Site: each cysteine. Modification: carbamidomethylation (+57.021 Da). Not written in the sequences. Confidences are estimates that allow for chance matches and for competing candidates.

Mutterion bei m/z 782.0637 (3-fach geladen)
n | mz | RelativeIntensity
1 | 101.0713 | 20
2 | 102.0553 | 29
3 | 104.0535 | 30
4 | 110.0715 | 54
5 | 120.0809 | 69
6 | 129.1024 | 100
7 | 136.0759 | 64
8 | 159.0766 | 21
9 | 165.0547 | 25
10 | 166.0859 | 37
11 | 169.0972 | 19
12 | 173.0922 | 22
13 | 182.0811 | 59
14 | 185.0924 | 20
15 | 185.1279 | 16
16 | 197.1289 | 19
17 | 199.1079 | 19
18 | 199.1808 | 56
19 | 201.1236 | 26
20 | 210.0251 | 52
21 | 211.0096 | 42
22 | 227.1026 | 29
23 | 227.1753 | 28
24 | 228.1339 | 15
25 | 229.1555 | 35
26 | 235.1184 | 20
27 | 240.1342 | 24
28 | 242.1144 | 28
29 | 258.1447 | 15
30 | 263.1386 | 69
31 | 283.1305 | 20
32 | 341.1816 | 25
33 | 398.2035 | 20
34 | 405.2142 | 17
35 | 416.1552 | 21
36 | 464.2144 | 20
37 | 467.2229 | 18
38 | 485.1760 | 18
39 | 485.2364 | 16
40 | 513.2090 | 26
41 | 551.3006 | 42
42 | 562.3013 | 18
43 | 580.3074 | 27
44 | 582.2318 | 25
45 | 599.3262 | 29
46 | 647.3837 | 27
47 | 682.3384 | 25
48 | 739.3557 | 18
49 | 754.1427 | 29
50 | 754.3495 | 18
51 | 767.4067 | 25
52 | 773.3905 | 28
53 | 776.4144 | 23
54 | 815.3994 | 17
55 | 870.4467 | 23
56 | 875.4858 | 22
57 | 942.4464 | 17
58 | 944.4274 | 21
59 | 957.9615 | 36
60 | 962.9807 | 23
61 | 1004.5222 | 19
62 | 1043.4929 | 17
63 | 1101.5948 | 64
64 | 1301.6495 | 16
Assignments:
102.0553 immonium E
136.0759 immonium Y
182.0811 y1+
240.1342 b2-H2O+
258.1447 b2+
263.1386 y2-H2O+
464.2144 b8-NH3++
551.3006 y9++
599.3262 b5+
647.3837 y5+
739.3557 y19+++
815.3994 b7+
875.4858 y7+
944.4274 b8+
1004.5222 y8+
1043.4929 b9+
1101.5948 y9+
1301.6495 y11+
Rank 1: KENNISEEVEAPEVEPRLVY
Assignment confidence: very high
Formula: C102H162N26O37
Monoisotopic mass: 2343.1594 Da
Explained intensity: 31%
Cleavages seen: 11 of 19
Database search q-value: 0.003
From protein: mRNA (2'-O-methyladenosine-N(6)-)-methyltransferase (PCIF1, Q9H4Z3)
Protein's organism: Homo sapiens
Precursor neutral mass: 2343.169 Da
Order not shown by the fragments: N3-I5, S6-E7, E10-A11, V14-E15, P16-V19

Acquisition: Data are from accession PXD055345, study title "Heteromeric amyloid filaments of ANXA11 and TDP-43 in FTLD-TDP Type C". Organism: Homo sapiens. Conditions of this sample: material: prefrontal cortex, sarkosyl-insoluble filament extract; clinical group: FTLD-TDP type C; extract: sarkosyl-insoluble, chymotrypsin digest; fraction: 3. Digested with chymotrypsin. Instrument: Q Exactive Plus, HCD.